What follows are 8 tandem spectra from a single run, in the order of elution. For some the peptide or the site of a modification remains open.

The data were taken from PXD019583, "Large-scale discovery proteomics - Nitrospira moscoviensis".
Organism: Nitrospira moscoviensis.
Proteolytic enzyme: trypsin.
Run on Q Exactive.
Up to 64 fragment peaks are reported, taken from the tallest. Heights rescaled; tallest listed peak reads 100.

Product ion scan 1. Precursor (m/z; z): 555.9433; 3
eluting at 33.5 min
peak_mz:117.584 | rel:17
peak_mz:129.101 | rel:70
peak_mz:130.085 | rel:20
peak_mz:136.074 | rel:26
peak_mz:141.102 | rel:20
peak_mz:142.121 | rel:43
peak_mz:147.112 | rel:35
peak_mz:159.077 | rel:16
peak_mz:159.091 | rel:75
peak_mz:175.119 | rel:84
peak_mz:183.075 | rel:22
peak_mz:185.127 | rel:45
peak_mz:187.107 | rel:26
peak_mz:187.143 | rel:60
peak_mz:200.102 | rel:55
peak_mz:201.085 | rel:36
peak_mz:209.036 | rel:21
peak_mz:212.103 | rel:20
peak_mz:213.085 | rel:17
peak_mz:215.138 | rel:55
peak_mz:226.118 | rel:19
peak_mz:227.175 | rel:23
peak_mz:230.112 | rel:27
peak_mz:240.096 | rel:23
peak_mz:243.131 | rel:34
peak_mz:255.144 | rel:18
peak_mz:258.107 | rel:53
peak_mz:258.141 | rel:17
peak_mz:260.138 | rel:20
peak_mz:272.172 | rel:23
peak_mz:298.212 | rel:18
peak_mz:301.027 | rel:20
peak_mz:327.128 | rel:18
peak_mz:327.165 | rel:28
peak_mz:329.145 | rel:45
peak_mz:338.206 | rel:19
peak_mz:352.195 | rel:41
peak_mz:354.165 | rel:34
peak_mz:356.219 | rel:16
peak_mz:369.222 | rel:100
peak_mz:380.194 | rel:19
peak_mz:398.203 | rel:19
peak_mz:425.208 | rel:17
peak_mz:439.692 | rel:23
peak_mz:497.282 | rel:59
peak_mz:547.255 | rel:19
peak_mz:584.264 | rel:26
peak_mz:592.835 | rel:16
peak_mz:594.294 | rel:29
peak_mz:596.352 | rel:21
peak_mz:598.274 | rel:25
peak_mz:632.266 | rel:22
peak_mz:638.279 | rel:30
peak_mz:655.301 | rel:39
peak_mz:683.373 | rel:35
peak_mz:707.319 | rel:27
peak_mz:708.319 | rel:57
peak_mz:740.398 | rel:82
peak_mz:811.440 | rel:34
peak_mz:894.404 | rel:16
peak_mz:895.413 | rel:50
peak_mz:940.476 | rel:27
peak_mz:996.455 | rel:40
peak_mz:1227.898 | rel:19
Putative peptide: QEPTQAAEAGSVQPPR
Est. probability: 0.99
Monoisotopic mass: 1664.8118 Da
Mass error: -2.2 ppm
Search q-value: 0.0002
Precursor neutral mass: 1664.808 Da
Labelled peaks: 175.119 (y1), 230.112 (a2), 240.096 (b2-H2O), 255.144 (y2-NH3), 258.107 (b2), 272.172 (y2), 327.165 (a3), 329.145 (int. AEAG), 352.195 (y3-NH3), 369.222 (y3), 398.203 (int. PTQA), 497.282 (y4), 584.264 (b5), 596.352 (y5), 638.279 (b6-NH3), 655.301 (b6), 683.373 (y6), 708.319 (b7-H2O), 740.398 (y7), 811.440 (y8), 940.476 (y9)

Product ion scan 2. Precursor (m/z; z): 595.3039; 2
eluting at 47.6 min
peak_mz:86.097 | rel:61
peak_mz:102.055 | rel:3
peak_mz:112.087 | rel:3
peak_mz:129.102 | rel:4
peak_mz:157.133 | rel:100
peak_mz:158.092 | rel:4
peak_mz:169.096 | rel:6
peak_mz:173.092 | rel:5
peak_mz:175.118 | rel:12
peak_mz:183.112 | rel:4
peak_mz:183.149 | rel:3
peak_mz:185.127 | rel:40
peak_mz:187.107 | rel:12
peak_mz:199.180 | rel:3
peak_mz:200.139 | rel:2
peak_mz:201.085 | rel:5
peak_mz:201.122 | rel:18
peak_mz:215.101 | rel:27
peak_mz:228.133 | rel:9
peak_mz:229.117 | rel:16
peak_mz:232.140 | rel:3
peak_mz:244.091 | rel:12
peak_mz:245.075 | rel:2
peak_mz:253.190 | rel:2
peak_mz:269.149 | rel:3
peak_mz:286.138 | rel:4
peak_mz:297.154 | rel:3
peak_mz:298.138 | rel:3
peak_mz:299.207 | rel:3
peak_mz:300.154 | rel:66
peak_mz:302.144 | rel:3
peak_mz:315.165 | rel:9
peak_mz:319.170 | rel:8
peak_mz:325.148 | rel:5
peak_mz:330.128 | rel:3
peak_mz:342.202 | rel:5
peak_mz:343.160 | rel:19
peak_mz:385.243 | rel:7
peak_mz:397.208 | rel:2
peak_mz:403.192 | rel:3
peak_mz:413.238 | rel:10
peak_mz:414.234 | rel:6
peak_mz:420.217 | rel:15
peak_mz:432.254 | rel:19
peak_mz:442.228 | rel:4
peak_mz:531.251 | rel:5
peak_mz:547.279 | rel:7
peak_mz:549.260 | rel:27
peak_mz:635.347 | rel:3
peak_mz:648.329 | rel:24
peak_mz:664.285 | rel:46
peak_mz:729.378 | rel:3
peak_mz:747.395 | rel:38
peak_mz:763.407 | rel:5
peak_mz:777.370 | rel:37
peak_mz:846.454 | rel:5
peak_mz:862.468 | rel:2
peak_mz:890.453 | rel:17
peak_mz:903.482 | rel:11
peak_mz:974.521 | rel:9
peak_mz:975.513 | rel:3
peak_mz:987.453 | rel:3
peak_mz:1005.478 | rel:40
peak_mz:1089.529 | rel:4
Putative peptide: AIDLIDETGSR
Est. probability: 0.99
Monoisotopic mass: 1188.5986 Da
Mass error: -4.5 ppm
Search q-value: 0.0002
Precursor neutral mass: 1188.593 Da
Labelled peaks: 86.097 (imm(L/I)), 102.055 (imm(E)), 112.087 (imm(R-NH3)), 157.133 (a2), 158.092 (y1-NH3), 175.118 (y1), 185.127 (b2), 201.122 (int. ID-CO), 229.117 (int. ID), 245.075 (int. DE), 300.154 (b3), 302.144 (y3-NH3), 319.170 (y3), 342.202 (int. IDL), 385.243 (a4), 403.192 (y4-NH3), 413.238 (b4), 420.217 (y4), 531.251 (y5-H2O), 549.260 (y5), 664.285 (y6), 777.370 (y7), 890.453 (y8), 1005.478 (y9)
Probable second peptide in the scan: VDAGVVTDLSGR (2+, m/z 594.81): 215.101 (b2), 232.140 (y2), 286.138 (b3), 343.160 (b4), 432.254 (y4), 442.228 (b5), 547.279 (y5), 648.329 (y6), 747.395 (y7), 903.482 (y9), 974.521 (y10)

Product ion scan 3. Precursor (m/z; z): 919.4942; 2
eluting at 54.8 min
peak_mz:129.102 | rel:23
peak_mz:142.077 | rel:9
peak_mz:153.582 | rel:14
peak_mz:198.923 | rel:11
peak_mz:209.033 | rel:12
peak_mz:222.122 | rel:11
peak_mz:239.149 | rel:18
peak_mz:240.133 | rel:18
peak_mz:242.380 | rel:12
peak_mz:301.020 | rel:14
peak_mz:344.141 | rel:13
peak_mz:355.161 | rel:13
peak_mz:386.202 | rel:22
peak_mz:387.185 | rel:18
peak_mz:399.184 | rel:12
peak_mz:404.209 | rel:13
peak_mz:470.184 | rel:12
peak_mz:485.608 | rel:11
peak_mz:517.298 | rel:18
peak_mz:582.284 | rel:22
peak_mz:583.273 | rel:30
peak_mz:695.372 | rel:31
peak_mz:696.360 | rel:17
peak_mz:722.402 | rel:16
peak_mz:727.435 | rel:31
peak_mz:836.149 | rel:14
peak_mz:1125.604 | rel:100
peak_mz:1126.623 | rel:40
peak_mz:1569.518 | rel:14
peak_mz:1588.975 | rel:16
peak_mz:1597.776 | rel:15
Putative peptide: QKDLDIPEATPIIQEK
Est. probability: 0.90
Monoisotopic mass: 1836.9833 Da
Mass error: -5.1 ppm
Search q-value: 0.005
Precursor neutral mass: 1836.974 Da
Labelled peaks: 129.102 (y1-H2O), 239.149 (b2-H2O), 240.133 (b2-NH3), 355.161 (b3-NH3), 386.202 (y3-H2O), 387.185 (y3-NH3), 399.184 (int. PEAT), 404.209 (y3), 517.298 (y4), 582.284 (b5-H2O), 583.273 (b5-NH3), 695.372 (b6-H2O), 696.360 (b6-NH3), 727.435 (y6), 1125.604 (y10)

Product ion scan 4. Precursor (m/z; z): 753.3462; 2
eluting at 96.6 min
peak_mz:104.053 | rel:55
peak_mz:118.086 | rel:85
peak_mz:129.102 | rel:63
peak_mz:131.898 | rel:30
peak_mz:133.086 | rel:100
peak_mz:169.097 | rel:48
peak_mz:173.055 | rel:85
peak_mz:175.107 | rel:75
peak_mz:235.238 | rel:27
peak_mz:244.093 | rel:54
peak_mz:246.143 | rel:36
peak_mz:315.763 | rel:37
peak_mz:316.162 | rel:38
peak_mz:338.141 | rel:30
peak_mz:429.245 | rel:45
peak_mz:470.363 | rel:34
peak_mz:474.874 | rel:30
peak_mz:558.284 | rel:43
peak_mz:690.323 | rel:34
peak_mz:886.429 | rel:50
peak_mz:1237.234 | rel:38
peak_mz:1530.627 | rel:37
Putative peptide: DGAPAFIEQEAMAGV
Est. probability: 0.90
Monoisotopic mass: 1504.6868 Da
Mass error: -5.9 ppm
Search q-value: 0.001
Precursor neutral mass: 1504.678 Da
Labelled peaks: 104.053 (imm(M)), 118.086 (y1), 173.055 (b2), 175.107 (y2), 244.093 (b3), 246.143 (y3)

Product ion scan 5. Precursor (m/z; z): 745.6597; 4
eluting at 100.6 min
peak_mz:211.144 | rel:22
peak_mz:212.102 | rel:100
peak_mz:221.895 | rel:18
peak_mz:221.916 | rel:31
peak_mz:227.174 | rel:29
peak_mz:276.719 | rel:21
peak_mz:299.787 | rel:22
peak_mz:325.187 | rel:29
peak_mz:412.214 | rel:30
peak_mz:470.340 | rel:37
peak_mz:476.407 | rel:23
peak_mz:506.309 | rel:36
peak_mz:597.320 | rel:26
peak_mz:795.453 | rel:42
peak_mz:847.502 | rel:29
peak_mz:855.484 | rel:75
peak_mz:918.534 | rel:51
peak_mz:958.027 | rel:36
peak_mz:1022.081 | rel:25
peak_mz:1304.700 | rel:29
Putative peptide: ANPNLSPLMKPLNLTAEEKADLIAFLR
Est. probability: 0.60
Precursor neutral mass: 2978.610 Da
Labelled peaks: 325.187 (int. PNL), 506.309 (y4), 795.453 (y14++), 847.502 (y7), 918.534 (y8), 1304.700 (y11)

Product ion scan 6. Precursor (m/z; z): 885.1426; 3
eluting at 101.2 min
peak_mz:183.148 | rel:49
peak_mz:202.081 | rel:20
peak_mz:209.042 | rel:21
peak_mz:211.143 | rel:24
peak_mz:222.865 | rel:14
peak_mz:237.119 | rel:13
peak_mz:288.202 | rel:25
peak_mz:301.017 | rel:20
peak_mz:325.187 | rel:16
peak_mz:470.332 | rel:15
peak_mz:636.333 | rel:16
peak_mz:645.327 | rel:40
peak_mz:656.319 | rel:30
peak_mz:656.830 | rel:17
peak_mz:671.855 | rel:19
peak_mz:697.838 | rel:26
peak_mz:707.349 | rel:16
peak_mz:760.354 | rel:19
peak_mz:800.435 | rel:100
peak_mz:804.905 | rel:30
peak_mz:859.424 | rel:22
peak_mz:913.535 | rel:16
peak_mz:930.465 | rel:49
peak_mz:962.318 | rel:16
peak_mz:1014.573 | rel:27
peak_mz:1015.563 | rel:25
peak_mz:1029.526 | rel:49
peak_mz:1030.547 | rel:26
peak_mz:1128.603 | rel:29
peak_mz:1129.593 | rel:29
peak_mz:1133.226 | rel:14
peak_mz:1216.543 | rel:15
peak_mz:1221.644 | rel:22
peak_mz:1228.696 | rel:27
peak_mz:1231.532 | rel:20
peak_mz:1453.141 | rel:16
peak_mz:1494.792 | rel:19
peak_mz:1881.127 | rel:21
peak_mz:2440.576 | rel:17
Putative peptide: LAPINVQNVVTYNVVVAVDNQDLR
Est. probability: 0.90
Monoisotopic mass: 2652.4235 Da
Mass error: -6.6 ppm
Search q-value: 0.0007
Precursor neutral mass: 2652.406 Da
Labelled peaks: 288.202 (y2), 325.187 (int. PIN), 645.327 (y5), 760.354 (y6), 859.424 (y7), 930.465 (y8), 1029.526 (y9), 1128.603 (y10)

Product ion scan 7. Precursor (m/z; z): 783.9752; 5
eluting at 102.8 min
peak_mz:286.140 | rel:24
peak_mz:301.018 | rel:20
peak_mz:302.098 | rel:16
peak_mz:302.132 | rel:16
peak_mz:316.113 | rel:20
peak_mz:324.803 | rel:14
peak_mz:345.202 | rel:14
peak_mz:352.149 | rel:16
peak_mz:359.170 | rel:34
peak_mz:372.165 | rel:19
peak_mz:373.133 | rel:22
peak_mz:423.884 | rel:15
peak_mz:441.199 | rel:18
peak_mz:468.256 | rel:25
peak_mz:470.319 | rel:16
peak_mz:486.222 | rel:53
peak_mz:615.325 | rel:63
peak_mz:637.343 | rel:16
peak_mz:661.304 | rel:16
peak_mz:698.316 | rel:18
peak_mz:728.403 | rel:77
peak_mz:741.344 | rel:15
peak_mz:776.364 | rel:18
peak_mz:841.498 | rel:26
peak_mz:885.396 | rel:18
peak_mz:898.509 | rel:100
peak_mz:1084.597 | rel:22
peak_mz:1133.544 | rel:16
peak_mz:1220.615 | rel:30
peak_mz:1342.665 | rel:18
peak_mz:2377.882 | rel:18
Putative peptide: LGDEAPNFTAETTEGTINFHEWLGNSWGILFSHPK
Est. probability: 0.90
Monoisotopic mass: 3914.8540 Da
Mass error: -3.7 ppm
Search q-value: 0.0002
Precursor neutral mass: 3914.840 Da
Labelled peaks: 286.140 (b3), 302.098 (int. GDE), 316.113 (int. DEA), 359.170 (int. PNF), 372.165 (int. FSH), 373.133 (int. GDEA), 468.256 (y4), 486.222 (b5), 615.325 (y5), 728.403 (y6), 841.498 (y7), 898.509 (y8), 1084.597 (y9), 1220.615 (y21++), 1342.665 (y12)

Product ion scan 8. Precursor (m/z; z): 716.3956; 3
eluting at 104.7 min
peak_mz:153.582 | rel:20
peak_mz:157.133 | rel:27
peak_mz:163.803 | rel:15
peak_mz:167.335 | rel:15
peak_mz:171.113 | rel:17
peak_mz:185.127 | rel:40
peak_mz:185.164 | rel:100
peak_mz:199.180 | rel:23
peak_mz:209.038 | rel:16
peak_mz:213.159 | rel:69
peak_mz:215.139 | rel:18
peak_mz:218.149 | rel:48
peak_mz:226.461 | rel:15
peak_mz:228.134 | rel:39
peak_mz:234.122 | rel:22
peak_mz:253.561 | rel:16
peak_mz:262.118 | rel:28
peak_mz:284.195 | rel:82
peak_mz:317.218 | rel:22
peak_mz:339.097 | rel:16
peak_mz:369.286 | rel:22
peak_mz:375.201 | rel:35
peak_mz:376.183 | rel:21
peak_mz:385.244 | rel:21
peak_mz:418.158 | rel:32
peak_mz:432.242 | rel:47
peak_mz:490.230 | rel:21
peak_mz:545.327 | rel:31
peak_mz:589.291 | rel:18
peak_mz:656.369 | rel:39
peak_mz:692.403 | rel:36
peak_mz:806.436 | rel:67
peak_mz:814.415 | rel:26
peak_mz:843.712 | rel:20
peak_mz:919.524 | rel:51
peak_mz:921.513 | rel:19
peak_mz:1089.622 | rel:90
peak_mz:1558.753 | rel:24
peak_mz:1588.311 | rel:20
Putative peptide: VIAITGGSDMIGILNFLDVAK
Est. probability: 0.99
Monoisotopic mass: 2146.1708 Da
Mass error: -2.7 ppm
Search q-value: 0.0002
Precursor neutral mass: 2146.165 Da
Labelled peaks: 157.133 (int. IA-CO), 171.113 (int. IG), 185.127 (int. IA), 185.164 (a2), 213.159 (b2), 215.139 (int. IT), 218.149 (y2), 228.134 (int. LN), 234.122 (int. NF-CO), 262.118 (int. NF), 284.195 (b3), 317.218 (y3), 375.201 (int. LNF), 376.183 (int. FLD), 432.242 (y4), 490.230 (int. NFLD), 545.327 (y5), 692.403 (y6), 806.436 (y7), 814.415 (b9), 919.524 (y8), 1089.622 (y10)